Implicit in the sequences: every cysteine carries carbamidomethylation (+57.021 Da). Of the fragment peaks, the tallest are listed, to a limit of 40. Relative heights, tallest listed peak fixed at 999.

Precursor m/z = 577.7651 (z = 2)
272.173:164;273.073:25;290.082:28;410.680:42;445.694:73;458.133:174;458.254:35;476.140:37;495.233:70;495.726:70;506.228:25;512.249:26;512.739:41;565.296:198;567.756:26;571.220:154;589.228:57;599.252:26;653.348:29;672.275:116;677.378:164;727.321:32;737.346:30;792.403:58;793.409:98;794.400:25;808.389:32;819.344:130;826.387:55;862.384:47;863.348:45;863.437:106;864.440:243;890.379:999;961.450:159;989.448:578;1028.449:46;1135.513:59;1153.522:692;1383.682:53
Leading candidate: YQHQDFAVF
How sure: 0.90
Mods: none
Theoretical neutral mass: 1153.5193 Da
Share of listed intensity explained: 43%
Backbone bonds with an ion: 4 of 8
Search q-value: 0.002
Source protein: Quinone oxidoreductase-like protein 2 (Cryzl2, Q3UNZ8)
Location: 292-300
Measured neutral mass: 1153.516 Da
Cleavage: one end was not made by the enzyme
Fragment annotation: 890.379 is b7, 989.448 is b8, 961.450 is a8, 819.344 is b6, 672.275 is b5, 445.694 is b7^2, 495.233 is b8^2, 862.384 is a7

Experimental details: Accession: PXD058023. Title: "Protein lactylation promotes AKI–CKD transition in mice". This one is from Mus musculus. Conditions of this sample: material: kidney. Proteins were subjected to digestion with trypsin. Instrument: timsTOF Pro. Multiply charged fragments may be listed at their singly charged m/z, since the data were charge-deconvoluted.